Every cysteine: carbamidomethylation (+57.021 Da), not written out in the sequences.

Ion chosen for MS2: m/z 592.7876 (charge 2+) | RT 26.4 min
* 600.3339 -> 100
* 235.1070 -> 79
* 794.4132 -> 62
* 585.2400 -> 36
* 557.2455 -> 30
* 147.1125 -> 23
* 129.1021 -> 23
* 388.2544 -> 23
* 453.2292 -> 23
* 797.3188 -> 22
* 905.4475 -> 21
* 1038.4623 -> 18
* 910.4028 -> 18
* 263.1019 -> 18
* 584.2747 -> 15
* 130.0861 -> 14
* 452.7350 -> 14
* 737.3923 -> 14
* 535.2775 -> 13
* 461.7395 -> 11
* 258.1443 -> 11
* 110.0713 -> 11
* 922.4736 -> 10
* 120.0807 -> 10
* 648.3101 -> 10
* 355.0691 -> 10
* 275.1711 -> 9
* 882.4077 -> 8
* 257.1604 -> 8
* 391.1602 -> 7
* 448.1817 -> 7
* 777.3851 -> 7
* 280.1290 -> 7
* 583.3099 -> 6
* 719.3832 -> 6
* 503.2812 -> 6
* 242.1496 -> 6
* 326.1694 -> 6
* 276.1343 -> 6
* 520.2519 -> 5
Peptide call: DFQGHPDLQK [99%]
Molecular formula: C52H77N15O17 | Explained intensity: 96% | Cleavages seen: 9 of 9 | Protein match: Serine/threonine-protein kinase PLK4 (PLK4, O00444) | Protein's organism: Homo sapiens | Precursor neutral mass: 1183.561 Da
Assignments:
H immonium	110.07
F immonium	120.08
y1-H2O	129.10
y1-NH3	130.09
y1	147.11
a2	235.11
internal-LQ	242.15
y2-H2O	257.16
y2-NH3	258.14
b2	263.10
y2	275.17
internal-FQ	276.13
internal-PDL	326.17
y3	388.25
b3	391.16
b4	448.18
y8-H2O²⁺	452.74
y8-NH3²⁺	453.23
y8²⁺	461.74
y4	503.28
y9²⁺	535.28
a5	557.25
y5-NH3	583.31
prec-NH3²⁺	584.27
b5	585.24
y5	600.33
y6-H2O	719.38
y6	737.39
y7-NH3	777.39
y7	794.41
b7	797.32
a8	882.41
y8-NH3	905.45
b8	910.40
y8	922.47
b9	1038.46

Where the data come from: The sample comes from Homo sapiens. The peptides result from digestion with trypsin. The spectra were recorded with HCD fragmentation.